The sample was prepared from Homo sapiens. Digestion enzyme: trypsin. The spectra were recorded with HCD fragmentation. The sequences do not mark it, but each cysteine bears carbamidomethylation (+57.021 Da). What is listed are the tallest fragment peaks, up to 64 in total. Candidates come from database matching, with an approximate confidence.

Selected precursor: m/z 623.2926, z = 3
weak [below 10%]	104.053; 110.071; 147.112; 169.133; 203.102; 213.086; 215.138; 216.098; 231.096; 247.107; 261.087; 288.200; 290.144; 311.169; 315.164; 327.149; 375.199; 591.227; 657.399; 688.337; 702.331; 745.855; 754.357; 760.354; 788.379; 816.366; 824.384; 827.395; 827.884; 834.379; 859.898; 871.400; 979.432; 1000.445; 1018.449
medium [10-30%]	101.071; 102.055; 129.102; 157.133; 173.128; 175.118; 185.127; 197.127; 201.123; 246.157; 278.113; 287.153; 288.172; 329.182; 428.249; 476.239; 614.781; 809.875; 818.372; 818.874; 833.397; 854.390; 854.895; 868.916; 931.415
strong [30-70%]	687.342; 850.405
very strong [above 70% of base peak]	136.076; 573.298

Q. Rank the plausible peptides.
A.
1. ISQVSSGETEYNPTEAR (secure)

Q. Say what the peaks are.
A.
| m/z | ion |
|---|---|
| 175.118 | y1+ |
| 246.157 | y2+ |
| 375.199 | y3+ |
| 573.298 | y5+ |
| 287.153 | y5++ |
| 687.342 | y6+ |
| 850.405 | y7+ |
| 834.379 | y15++ |
| 201.123 | b2+ |
| 329.182 | b3+ |
| 428.249 | b4+ |
| 788.379 | b8+ |
| 311.169 | b3-H2O+ |
| 173.128 | a2+ |
| 203.102 | internal ET-CO |
| 213.086 | internal ET-H2O |
| 216.098 | internal SQ |
| 231.096 | internal ET |
| 278.113 | internal YN |
| 315.164 | internal SQV |
| 101.071 | imm(Q) |
| 102.055 | imm(E) |
| 136.076 | imm(Y) |